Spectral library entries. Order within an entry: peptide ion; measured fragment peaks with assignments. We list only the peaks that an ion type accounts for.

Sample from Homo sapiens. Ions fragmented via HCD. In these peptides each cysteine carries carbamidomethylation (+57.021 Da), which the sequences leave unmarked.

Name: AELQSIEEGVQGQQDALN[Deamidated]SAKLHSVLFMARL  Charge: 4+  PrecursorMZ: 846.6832
(101.071, 53%) = Imm-Q
(102.055, 19%) = Imm-E
(120.081, 28%) = Imm-F
(173.092, 35%) = a2
(201.087, 100%) = b2
(242.149, 48%) = internal LQ
(314.171, 40%) = b3
(442.227, 22%) = b4
(511.251, 20%) = b5-18
(529.262, 26%) = b5
(624.334, 27%) = b6-18
(642.343, 18%) = b6
(771.390, 48%) = b7
(794.426, 56%) = y14^2
(828.760, 23%) = y23^3
(850.968, 42%) = y15^2
(886.487, 50%) = y16^2
(914.788, 18%) = y25^3
(943.996, 79%) = y17^2
(952.470, 26%) = y26^3
(981.495, 25%) = y27^3
(999.524, 36%) = y18-17^2
(1008.020, 46%) = y18^2
(1008.519, 63%) = y18^2 iso1
(1056.526, 28%) = b10
(1072.049, 34%) = y19^2
(1073.580, 23%) = y9
(1092.054, 20%) = y20-17^2
(1100.569, 87%) = y20^2
(1156.082, 27%) = b22^2
(1164.606, 28%) = y21^2
(1368.792, 22%) = y12-17
Match confidence: very likely, 90%

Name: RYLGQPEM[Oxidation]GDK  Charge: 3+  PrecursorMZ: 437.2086
(129.102, 15%) = y1-18
(130.085, 3%) = y1-17
(136.075, 2%) = Imm-Y
(147.112, 11%) = y1
(186.087, 13%) = internal GQ
(199.108, 5%) = internal PE-28
(217.132, 2%) = b3^2
(227.102, 10%) = internal PE
(262.138, 3%) = y2
(292.177, 13%) = a2
(303.145, 4%) = b2-17
(314.650, 14%) = y6-64^2
(319.161, 12%) = y3
(320.171, 48%) = b2
(337.642, 2%) = y6-18^2
(346.647, 39%) = y6^2
(402.199, 20%) = y4-64
(405.263, 19%) = a3
(433.255, 35%) = b3
(462.282, 10%) = a4
(466.196, 17%) = y4
(473.248, 3%) = b4-17
(490.276, 100%) = b4
(531.240, 14%) = y5-64
(546.185, 13%) = internal PEM[Oxidation]GD
(577.229, 9%) = y5-18
(590.339, 21%) = a5
(595.237, 11%) = y5
(601.307, 12%) = b5-17
(618.334, 40%) = b5
(628.291, 50%) = y6-64
(674.276, 4%) = y6-18
(692.290, 81%) = y6
Match confidence: near certain, 99%